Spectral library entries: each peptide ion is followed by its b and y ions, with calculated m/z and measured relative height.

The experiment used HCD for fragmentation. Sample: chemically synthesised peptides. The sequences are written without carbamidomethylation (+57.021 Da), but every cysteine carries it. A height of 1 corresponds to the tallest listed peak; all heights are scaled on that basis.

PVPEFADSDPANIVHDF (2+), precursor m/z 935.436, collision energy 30
[166.086,0.050] (y1); [197.128,0.600] (b2); [294.181,0.110] (b3)
[418.172,1.000] (y3); [423.224,0.130] (b4); [517.241,0.310] (y4)
[570.292,0.090] (b5); [630.325,0.060] (y5); [641.329,0.090] (b6)
[744.367,0.080] (y6); [756.356,0.050] (b7); [795.383,0.040] (b15^2+)
[815.405,0.030] (y7); [837.376,0.140] (y15^2+); [886.910,0.600] (y16^2+)
[912.457,0.690] (y8); [958.415,0.110] (b9); [1027.484,0.110] (y9)
[1114.516,0.130] (y10); [1300.580,0.140] (y12); [1353.632,0.180] (b13)
[1447.649,0.070] (y13); [1452.701,0.040] (b14); [1673.744,0.260] (y15)

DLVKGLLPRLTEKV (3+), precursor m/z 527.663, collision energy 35
[118.086,0.320] (y1); [229.118,1.000] (b2); [246.181,0.200] (y2)
[328.187,0.150] (b3); [375.224,0.020] (y3); [421.758,0.060] (y7^2+)
[456.282,0.040] (b4); [476.271,0.020] (y4); [478.300,0.060] (y8^2+)
[496.816,0.050] (b9^2+); [513.303,0.080] (b5); [534.842,0.030] (y9^2+)
[553.358,0.020] (b10^2+); [563.353,0.440] (y10^2+); [589.356,0.020] (y5)
[603.882,0.070] (b11^2+); [626.387,0.150] (b6); [627.401,0.740] (y11^2+)
[668.403,0.290] (b12^2+); [676.935,0.200] (y12^2+); [732.451,0.120] (b13^2+)
[739.471,0.030] (b7); [842.509,0.210] (y7); [955.594,0.060] (y8)
[1068.678,0.020] (y9); [1125.699,0.120] (y10)

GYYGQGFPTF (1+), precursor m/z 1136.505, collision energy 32
[166.086,0.030] (y1); [221.092,0.210] (b2); [267.134,0.270] (y2)
[364.187,1.000] (y3); [384.155,0.130] (b3); [441.177,0.120] (b4)
[511.255,0.160] (y4); [569.235,0.050] (b5); [626.257,0.160] (b6)
[696.335,0.010] (y6); [773.325,0.060] (b7)

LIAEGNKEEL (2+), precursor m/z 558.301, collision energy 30
[132.102,0.170] (y1); [227.175,0.600] (b2); [261.145,0.020] (y2)
[298.213,0.120] (b3); [427.255,0.030] (b4); [445.217,0.010] (y8^2+)
[492.753,0.020] (b9^2+); [501.759,0.030] (y9^2+); [518.282,0.060] (y4)
[632.325,0.030] (y5); [689.346,0.260] (y6); [818.389,0.160] (y7)
[855.457,0.050] (b8); [889.426,1.000] (y8); [984.500,0.060] (b9)
[1002.510,0.070] (y9)

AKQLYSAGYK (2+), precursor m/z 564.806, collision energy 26
[147.113,0.060] (y1); [200.139,0.580] (b2); [328.198,0.220] (b3)
[367.198,0.070] (y3); [438.235,0.050] (y4); [441.282,0.090] (b4)
[465.240,0.040] (y8^2+); [525.267,0.170] (y5); [529.287,0.260] (y9^2+)
[604.345,0.040] (b5); [688.330,0.360] (y6); [691.377,0.010] (b6)
[762.414,0.010] (b7); [801.414,0.540] (y7); [819.436,0.020] (b8)
[929.473,1.000] (y8); [982.499,0.040] (b9)

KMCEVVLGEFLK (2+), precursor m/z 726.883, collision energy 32
[147.113,0.534] (y1); [260.143,0.178] (b2); [260.197,0.397] (y2)
[374.180,0.014] (b6^2+); [407.265,0.342] (y3); [420.173,0.096] (b3)
[430.722,0.027] (b7^2+); [459.233,0.041] (b8^2+); [523.754,0.041] (b9^2+)
[536.308,0.096] (y4); [549.216,0.096] (b4); [593.329,0.575] (y5)
[597.315,0.041] (y10^2+); [648.284,0.247] (b5); [706.413,0.534] (y6)
[747.353,0.329] (b6); [805.482,0.562] (y7); [860.437,0.233] (b7)
[904.550,0.315] (y8); [917.458,0.164] (b8); [1033.593,0.301] (y9)
[1046.501,0.507] (b9); [1193.623,1.000] (y10); [1306.653,0.123] (b11)
[1324.664,0.466] (y11)

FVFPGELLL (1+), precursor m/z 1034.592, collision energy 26
[247.144,0.050] (b2); [394.213,0.030] (b3); [548.287,0.020] (b5)
[641.387,1.000] (y6); [677.329,0.100] (b6); [788.455,0.430] (y7)
[790.413,0.250] (b7); [903.497,0.190] (b8)

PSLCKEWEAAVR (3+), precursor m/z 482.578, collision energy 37
[175.119,0.520] (y1); [185.092,0.280] (b2); [274.187,0.080] (y2)
[298.176,0.100] (b3); [345.224,0.230] (y3); [358.176,0.020] (b6^2+)
[416.262,1.000] (y4); [458.207,0.100] (b4); [494.764,0.150] (y8^2+)
[545.304,0.730] (y5); [574.779,0.140] (y9^2+); [586.302,0.040] (b5)
[674.838,0.090] (y11^2+); [731.383,1.000] (y6); [860.426,0.950] (y7)
[988.521,0.440] (y8); [1148.552,0.260] (y9)

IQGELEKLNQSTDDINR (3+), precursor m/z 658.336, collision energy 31
[175.119,0.060] (y1); [242.150,0.220] (b2); [289.162,0.020] (y2)
[299.171,0.020] (b3); [402.246,0.090] (y3); [428.214,0.020] (b4)
[517.273,0.100] (y4); [632.300,0.080] (y5); [652.334,0.150] (y11^2+)
[716.855,0.110] (y12^2+); [733.348,0.130] (y6); [773.397,0.150] (y13^2+)
[820.380,0.230] (y7); [837.918,0.060] (y14^2+); [866.429,1.000] (y15^2+)
[930.458,0.160] (y16^2+); [948.438,0.080] (y8); [1062.481,0.210] (y9)
[1175.565,0.160] (y10); [1303.660,0.040] (y11)

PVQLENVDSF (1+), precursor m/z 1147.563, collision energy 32
[197.128,0.160] (b2); [253.118,0.020] (y2); [325.187,1.000] (b3)
[438.271,0.290] (b4); [467.214,0.050] (y4); [567.314,0.350] (b5)
[681.357,0.290] (b6); [780.425,0.160] (b7); [895.452,0.060] (b8)
[982.484,0.010] (b9)

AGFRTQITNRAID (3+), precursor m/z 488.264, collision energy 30
[129.066,0.150] (b2); [134.045,0.180] (y1); [216.621,0.010] (b4^2+)
[247.129,0.020] (y2); [267.145,0.020] (b5^2+); [331.174,0.110] (b6^2+)
[345.182,0.020] (y6^2+); [387.716,0.010] (b7^2+); [432.235,0.030] (b4)
[438.240,0.050] (b8^2+); [474.267,0.030] (y4); [533.283,0.080] (b5)
[573.312,0.260] (b10^2+); [588.310,0.360] (y5); [594.328,0.120] (y10^2+)
[608.831,0.360] (b11^2+); [661.342,0.600] (b6); [665.373,0.190] (b12^2+)
[667.862,0.590] (y11^2+); [689.358,0.950] (y6); [696.373,1.000] (y12^2+)
[774.426,0.090] (b7); [802.442,0.170] (y7); [1031.548,0.020] (y9)

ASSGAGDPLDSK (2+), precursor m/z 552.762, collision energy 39
[147.113,0.060] (y1); [159.076,0.120] (b2); [234.145,0.300] (y2)
[303.130,0.030] (b4); [349.172,0.250] (y3); [462.256,0.060] (y4)
[559.309,1.000] (y5); [674.336,0.050] (y6); [731.357,0.230] (y7)
[802.394,0.100] (y8); [859.416,0.130] (y9); [946.448,0.070] (y10)